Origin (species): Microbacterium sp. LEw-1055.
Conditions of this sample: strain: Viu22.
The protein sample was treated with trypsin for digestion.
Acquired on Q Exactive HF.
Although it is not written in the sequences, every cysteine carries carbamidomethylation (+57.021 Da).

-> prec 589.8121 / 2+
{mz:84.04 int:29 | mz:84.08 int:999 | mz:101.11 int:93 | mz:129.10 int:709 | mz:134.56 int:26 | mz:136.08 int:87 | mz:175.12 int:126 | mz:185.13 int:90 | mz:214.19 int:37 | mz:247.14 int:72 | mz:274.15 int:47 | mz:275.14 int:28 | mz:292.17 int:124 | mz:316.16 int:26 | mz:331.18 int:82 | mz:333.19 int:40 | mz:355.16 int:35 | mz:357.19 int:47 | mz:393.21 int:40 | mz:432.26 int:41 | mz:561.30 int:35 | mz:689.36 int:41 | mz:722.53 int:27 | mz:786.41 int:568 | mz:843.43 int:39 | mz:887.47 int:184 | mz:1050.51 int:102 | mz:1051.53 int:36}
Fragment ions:
175.12  y1
333.19  y3
432.26  y4
561.30  y5
689.36  y6
786.41  y7
887.47  y8
1050.51  y9
292.17  b2
393.21  b3
316.16  y3-NH3
274.15  b2-H2O
275.14  b2-NH3
101.11  a1
355.16  internal PQE
84.04  immonium E-H2O
84.08  immonium K-NH3
136.08  immonium Y
Peptide call: KYTPQEVSAR
Assignment confidence: 0.99
Modified residues: none
Monoisotopic mass: 1177.6091 Da
Mass error: +0.4 ppm
Share of listed intensity explained: 69%
Observed mass: 1177.610 Da
Residues the ladder does not order: S8-A9